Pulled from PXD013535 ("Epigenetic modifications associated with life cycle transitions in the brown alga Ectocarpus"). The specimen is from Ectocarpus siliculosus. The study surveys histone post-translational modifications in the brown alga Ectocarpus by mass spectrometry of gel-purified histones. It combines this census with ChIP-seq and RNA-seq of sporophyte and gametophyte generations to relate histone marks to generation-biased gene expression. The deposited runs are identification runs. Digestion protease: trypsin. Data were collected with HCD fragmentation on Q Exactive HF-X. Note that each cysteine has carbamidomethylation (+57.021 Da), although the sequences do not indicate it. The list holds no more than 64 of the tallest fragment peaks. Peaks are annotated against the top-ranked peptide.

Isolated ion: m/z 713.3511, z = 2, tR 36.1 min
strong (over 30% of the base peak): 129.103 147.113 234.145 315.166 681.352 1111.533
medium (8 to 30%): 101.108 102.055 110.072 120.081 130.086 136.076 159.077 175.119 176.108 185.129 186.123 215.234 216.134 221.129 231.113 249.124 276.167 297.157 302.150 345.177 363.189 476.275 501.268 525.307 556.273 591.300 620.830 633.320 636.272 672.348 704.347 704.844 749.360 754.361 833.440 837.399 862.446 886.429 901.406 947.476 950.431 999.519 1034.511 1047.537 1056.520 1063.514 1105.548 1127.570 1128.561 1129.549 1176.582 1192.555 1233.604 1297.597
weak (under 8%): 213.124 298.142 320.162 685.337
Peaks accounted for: y2 at 234.145, prec-CH4SO++ at 681.352, y1-H2O at 129.103, b3 at 315.166, y1 at 147.113, y9 at 1111.533, y9-CH4SO at 1047.537, b8 at 950.431, y4 at 476.275, b10 at 1192.555, prec-NH3++ at 704.844, y2-H2O at 216.134, y3-H2O at 345.177, y1-NH3 at 130.086, prec-H2O++ at 704.347, y3 at 363.189, b10-CH4SO at 1128.561, y10-CH4SO at 1176.582, y11 at 1297.597, b3-H2O at 297.157, y9++ at 556.273, y6 at 754.361, b9 at 1063.514, y11-CH4SO at 1233.604, b6 at 672.348, y7 at 901.406, immonium Y at 136.076, b5 at 525.307, b9-CH4SO at 999.519, y7-CH4SO at 837.399, b2 at 186.123, b8-CH4SO at 886.429, internal-PIM[Oxidation]YD at 636.272, y5 at 591.300, immonium E at 102.055, a1 at 101.108, b3-NH3 at 298.142
Ranking:
1. KGEPIM[Oxidation]YDIESK [0.99]
Modifications: oxidation on M6
Precursor error: +1.3 ppm
Explained intensity: 71%
Cleavages seen: 10 of 11
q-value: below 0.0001
Source protein: Serine hydroxymethyltransferase (SHMT2, D8LUA3)
Residues: 282-293
Measured neutral mass: 1424.688 Da
Order taken from the database: P4-I5